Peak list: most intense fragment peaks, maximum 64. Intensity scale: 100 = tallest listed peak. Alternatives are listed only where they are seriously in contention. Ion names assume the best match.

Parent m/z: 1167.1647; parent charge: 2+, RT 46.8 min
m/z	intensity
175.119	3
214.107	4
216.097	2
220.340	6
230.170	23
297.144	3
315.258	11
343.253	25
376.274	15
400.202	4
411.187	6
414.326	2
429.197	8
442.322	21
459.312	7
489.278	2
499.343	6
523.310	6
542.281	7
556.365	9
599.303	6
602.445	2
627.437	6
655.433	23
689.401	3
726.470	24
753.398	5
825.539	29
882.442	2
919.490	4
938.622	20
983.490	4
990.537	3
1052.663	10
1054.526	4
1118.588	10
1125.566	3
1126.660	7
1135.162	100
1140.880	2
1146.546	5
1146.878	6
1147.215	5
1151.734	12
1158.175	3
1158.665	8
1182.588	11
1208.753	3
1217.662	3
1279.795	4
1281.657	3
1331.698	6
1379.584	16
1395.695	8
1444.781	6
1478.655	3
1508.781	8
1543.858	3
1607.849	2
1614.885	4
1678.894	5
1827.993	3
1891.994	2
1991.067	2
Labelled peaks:
230.170,whole tag
315.258,a1
343.253,b1
376.274,y1
414.326,a2
442.322,b2
459.312,y2-CH4SO
499.343,b3
523.310,y2
556.365,b4
627.437,a5
655.433,b5
689.401,y4-CH4SO
726.470,b6
753.398,y4
825.539,b7
882.442,y5
919.490,y6-CH4SO
938.622,b8
983.490,y6
1052.663,b9
1054.526,y7
1118.588,y9-CH4SO
1125.566,y8
1135.162,precursor-CH4SO^2
1151.734,b10
1182.588,y9
1208.753,b11
1217.662,y10-CH4SO
1279.795,b12
1281.657,y10
1331.698,y11-CH4SO
1395.695,y11
1444.781,y12-CH4SO
1508.781,y12
1543.858,y13-CH4SO
1607.849,y13
1614.885,y14-CH4SO
1678.894,y14
1827.993,y17-CH4SO
1891.994,y17
1991.067,y18
Proposed peptide: [TMT6plex]-IVGGVAVINVGAATETEM[Oxidation]K[TMT6plex]
How sure: secure, 99%
PTMs: a TMT 6/10/11-plex tag on the N-terminus, oxidation on M18 and a TMT 6/10/11-plex tag on K19
Precursor mass error: +3.0 ppm
Matched intensity: 80%
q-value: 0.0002
Protein match: Chaperonin GroEL (groL, A0A6P1ZMB9)
Organism: Oceanidesulfovibrio marinus
Order not fixed by the main ion series: T16-E17

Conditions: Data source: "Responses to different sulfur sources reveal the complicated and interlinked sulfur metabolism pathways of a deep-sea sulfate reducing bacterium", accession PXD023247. Organism(s): Oceanidesulfovibrio marinus. Recorded for this sample: run type: fraction series; strain: CS1; material: cells. Protease: trypsin. Spectra from Q Exactive Plus, fragmentation method HCD.